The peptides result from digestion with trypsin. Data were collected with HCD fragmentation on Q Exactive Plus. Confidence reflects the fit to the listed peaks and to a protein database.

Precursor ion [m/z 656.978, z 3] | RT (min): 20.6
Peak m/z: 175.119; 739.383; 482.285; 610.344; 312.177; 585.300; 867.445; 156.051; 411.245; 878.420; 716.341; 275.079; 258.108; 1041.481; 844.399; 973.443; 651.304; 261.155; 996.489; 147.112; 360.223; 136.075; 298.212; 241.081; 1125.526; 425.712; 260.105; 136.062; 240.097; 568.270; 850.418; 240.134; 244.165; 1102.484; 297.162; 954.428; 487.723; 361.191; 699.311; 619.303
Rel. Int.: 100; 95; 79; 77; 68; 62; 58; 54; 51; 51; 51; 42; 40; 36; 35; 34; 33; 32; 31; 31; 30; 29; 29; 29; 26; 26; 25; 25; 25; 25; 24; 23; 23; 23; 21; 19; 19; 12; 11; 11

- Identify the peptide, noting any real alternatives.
  KEQAQMQEEQEQAVHR (prob. 99%)

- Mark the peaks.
  175.119 [y1], 312.177 [y2], 411.245 [y3], 482.285 [y4], 610.344 [y5], 739.383 [y6], 867.445 [y7], 996.489 [y8], 1125.526 [y9], 585.300 [b5], 716.341 [b6], 844.399 [b7], 973.443 [b8], 1102.484 [b9], 297.162 [y5-NH3²⁺], 361.191 [y6-H2O²⁺], 850.418 [y7-NH3], 425.712 [y7-NH3²⁺], 240.134 [b2-H2O], 568.270 [b5-NH3], 699.311 [b6-NH3], 651.304 [parent-NH3³⁺], 240.097 [int. EQ-H2O], 258.108 [int. EQ], 260.105 [int. QM]

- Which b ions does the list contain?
  b5, b6, b7, b8 and b9.

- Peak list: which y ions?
  y1, y2, y3, y4, y5, y6, y7, y8 and y9.

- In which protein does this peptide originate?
  Ankyrin repeat protein 1 (GL50803_007414, A8BXB8, Giardia intestinalis), residues 186 to 201.